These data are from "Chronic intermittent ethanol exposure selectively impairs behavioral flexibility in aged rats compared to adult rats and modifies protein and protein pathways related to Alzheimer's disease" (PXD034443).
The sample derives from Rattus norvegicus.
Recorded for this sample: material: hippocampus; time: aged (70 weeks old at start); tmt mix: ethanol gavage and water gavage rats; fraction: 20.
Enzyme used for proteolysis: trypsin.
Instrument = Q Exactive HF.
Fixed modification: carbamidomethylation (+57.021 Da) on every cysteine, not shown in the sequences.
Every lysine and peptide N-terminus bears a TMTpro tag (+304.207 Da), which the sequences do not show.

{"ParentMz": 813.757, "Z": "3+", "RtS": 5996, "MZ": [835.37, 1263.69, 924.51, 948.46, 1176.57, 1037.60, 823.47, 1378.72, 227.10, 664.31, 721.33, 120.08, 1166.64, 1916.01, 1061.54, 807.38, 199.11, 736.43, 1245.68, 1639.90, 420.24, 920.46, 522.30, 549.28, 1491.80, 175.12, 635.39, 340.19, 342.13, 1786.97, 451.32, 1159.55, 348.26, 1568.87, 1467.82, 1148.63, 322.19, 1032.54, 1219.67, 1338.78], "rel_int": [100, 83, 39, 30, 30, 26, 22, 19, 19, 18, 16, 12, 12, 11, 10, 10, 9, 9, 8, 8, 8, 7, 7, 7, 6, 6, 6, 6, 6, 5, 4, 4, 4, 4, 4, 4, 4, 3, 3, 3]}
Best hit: DEDGNILDPELTSTISLFR
Probability correct: 99%
Molecular formula: C100[13C]7H172N24[15N]2O38 | Matched intensity: 92% | Neutral mass: 2438.249 Da | Order not fixed by the main ion series: S16-L17
Peak identities: {"120.08": "immonium F", "175.12": "y1", "199.11": "internal PE-CO", "227.10": "internal PE", "322.19": "y2", "340.19": "internal PEL", "342.13": "internal DPE", "420.24": "b1", "522.30": "y4", "549.28": "b2", "635.39": "y5", "664.31": "b3", "721.33": "b4", "736.43": "y6", "807.38": "a5", "823.47": "y7", "835.37": "b5", "920.46": "a6", "924.51": "y8", "948.46": "b6", "1037.60": "y9", "1061.54": "b7", "1148.63": "y10-H2O", "1159.55": "b8-NH3", "1166.64": "y10", "1176.57": "b8", "1245.68": "y11-H2O", "1263.69": "y11", "1378.72": "y12", "1491.80": "y13"}